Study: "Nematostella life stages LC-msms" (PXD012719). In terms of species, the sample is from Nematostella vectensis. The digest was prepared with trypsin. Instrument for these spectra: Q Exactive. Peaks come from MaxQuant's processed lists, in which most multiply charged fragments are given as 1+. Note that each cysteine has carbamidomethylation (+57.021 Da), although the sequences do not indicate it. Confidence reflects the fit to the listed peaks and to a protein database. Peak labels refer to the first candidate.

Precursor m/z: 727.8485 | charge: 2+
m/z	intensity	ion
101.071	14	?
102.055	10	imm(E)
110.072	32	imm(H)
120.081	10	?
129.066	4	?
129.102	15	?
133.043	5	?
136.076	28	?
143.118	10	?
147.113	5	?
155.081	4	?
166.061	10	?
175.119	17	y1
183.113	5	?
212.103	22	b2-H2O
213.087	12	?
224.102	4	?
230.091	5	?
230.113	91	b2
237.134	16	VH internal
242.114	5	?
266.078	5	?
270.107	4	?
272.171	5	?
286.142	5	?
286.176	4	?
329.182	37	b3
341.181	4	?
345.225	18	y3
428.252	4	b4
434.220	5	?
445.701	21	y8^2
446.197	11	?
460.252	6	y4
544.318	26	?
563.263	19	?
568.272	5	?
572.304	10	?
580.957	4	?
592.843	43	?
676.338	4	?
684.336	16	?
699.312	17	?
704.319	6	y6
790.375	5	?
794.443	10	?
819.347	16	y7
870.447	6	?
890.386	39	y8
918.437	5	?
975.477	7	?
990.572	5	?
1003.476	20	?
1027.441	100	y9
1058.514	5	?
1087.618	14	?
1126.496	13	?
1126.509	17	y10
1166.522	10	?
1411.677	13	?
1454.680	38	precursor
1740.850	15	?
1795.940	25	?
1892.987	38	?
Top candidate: (+43.01)-SVVVHADEDDLGR (high)
Modifications: carbamylation on the N-terminus
Elemental formula: C59H95N19O24
Protein match: Superoxide dismutase [Cu-Zn] (NEMVEDRAFT_v1g165732, A7S2P2)
Protein positions: 117-129
Organism: Nematostella vectensis
Residues whose order the peaks leave open: S1-V2, E8-D9, L11-G12